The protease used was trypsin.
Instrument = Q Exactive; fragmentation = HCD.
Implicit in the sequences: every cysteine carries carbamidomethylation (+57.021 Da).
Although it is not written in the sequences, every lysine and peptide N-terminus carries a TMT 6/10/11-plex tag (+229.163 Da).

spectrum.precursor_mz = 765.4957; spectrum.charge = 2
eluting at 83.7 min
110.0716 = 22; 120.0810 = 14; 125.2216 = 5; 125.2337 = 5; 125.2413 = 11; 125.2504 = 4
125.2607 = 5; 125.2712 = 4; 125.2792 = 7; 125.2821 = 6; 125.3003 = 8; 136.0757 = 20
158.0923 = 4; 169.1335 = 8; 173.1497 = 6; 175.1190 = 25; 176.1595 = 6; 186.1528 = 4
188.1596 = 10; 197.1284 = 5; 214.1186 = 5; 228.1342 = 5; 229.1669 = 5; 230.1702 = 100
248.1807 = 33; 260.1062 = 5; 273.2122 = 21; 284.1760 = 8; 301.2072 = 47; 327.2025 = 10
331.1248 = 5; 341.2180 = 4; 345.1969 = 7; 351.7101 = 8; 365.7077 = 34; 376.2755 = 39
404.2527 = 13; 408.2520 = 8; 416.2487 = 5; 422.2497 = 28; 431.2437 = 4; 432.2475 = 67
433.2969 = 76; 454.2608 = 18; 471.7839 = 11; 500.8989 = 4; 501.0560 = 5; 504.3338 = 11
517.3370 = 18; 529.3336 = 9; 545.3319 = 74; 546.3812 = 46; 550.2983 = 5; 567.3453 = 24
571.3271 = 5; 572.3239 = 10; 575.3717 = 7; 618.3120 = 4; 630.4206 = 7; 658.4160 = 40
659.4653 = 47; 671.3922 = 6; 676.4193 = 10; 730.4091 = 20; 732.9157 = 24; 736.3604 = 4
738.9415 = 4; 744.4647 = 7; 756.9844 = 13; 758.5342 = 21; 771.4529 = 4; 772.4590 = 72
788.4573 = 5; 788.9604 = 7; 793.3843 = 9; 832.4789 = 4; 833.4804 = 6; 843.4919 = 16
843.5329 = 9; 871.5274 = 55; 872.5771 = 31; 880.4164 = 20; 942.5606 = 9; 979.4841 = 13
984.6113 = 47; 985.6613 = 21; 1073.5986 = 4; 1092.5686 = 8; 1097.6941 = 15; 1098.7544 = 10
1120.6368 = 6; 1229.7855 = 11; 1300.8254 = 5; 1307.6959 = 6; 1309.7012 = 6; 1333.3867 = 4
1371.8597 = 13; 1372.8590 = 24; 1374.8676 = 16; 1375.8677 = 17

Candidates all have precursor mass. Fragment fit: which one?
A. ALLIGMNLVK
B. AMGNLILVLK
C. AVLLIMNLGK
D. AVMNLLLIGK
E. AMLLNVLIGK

AMLLNVLIGK, choice E. b and y ions matched to peaks: 4 for A, 6 for B, 7 for C, 9 for D and 17 for E.

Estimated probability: 99%
Peaks accounted for: 214.1186 is internal NV; 228.1342 is internal LN; 230.1702 is cleaved tag; 273.2122 is a1; 301.2072 is b1; 327.2025 is internal LNV; 341.2180 is internal LLN; 376.2755 is y1; 404.2527 is a2; 432.2475 is b2; 433.2969 is y2; 517.3370 is a3; 545.3319 is b3; 546.3812 is y3; 630.4206 is a4; 658.4160 is b4; 659.4653 is y4; 744.4647 is a5; 756.9844 is p-NH3²⁺; 758.5342 is y5; 772.4590 is b5; 843.5329 is a6; 871.5274 is b6; 872.5771 is y6; 984.6113 is b7; 985.6613 is y7; 1097.6941 is b8; 1098.7544 is y8; 1229.7855 is y9